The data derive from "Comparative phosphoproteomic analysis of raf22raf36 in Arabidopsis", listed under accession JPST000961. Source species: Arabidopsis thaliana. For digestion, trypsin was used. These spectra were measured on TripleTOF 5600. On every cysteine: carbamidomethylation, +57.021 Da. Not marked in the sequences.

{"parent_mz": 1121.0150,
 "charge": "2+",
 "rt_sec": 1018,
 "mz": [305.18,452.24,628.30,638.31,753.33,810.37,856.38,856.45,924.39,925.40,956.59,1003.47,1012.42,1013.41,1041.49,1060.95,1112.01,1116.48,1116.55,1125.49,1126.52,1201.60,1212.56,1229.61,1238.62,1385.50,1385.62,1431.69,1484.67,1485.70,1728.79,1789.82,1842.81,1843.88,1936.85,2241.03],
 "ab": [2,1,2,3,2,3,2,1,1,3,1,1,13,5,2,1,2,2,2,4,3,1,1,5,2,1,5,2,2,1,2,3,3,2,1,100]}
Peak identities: y6 810.37, y7 +D 925.40, y8 +S 1012.42, y9 +I 1125.49, y10 +I 1238.62, b9 1003.47, b10 +I 1116.55, b11 +I 1229.61, b13 +SD 1431.69, b14-NH3 1485.70, p-H2O++ 1112.01
Candidate: [Acetyl]-M[Oxidation]AGSYPQIPIISDAAY[Phospho]IHR
Match confidence: 80%
Runners-up: DLGINDEVM[Oxidation]LLSDGNGEFTGK via the M+1 peak (10%)
The fragments do not clearly separate these candidates.